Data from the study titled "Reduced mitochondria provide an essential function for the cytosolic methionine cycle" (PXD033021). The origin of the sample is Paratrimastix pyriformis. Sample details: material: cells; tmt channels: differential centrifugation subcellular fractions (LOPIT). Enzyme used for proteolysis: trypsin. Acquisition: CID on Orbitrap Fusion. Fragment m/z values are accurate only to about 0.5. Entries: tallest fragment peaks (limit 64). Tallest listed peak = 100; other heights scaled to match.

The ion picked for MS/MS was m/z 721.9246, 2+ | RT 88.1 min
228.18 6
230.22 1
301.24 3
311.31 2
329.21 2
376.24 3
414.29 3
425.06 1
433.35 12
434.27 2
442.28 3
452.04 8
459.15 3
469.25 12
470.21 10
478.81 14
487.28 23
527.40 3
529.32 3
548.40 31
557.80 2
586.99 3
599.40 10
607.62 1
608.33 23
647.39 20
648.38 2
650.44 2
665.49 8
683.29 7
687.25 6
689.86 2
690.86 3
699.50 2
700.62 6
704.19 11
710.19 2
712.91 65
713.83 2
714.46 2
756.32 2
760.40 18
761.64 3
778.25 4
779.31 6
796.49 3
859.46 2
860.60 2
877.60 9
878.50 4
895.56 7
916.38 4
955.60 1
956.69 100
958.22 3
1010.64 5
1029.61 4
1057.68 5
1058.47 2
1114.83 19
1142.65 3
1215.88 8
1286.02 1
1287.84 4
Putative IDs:
* NLTGTPVLVDGK[TMT6plex]	99%
Formula: C61[13C]4H112N15[15N]O20
Explained intensity: 77%
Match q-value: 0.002
Protein match: Glucose-6-phosphate isomerase (GPI, A0SNW8)
Precursor neutral mass: 1441.835 Da
Order not fixed by the main ion series: N1-L2, P6-V7
Explained peaks:
228.18 6 b2
230.22 1 unassigned
301.24 3 a3
311.31 2 b3-H2O
329.21 2 b3
376.24 3 y1
414.29 3 unassigned
425.06 1 unassigned
433.35 12 y2
434.27 2 y2 M+1
442.28 3 unassigned
452.04 8 unassigned
459.15 3 unassigned
469.25 12 b5-H2O
470.21 10 unassigned
478.81 14 y7++
487.28 23 b5
527.40 3 unassigned
529.32 3 y8++
548.40 31 y3
557.80 2 y9++
586.99 3 unassigned
599.40 10 y10-H2O++
607.62 1 unassigned
608.33 23 y10++
647.39 20 y4
648.38 2 y4 M+1
650.44 2 unassigned
665.49 8 unassigned
683.29 7 b7
687.25 6 unassigned
689.86 2 unassigned
690.86 3 unassigned
699.50 2 unassigned
700.62 6 unassigned
704.19 11 unassigned
710.19 2 unassigned
712.91 65 precursor-H2O++
713.83 2 unassigned
714.46 2 unassigned
756.32 2 unassigned
760.40 18 y5
761.64 3 unassigned
778.25 4 unassigned
779.31 6 unassigned
796.49 3 b8
859.46 2 unassigned
860.60 2 unassigned
877.60 9 b9-H2O
878.50 4 unassigned
895.56 7 b9
916.38 4 unassigned
955.60 1 unassigned
956.69 100 y7
958.22 3 unassigned
1010.64 5 b10
1029.61 4 unassigned
1057.68 5 y8
1058.47 2 unassigned
1114.83 19 y9
1142.65 3 unassigned
1215.88 8 y10
1286.02 1 unassigned
1287.84 4 unassigned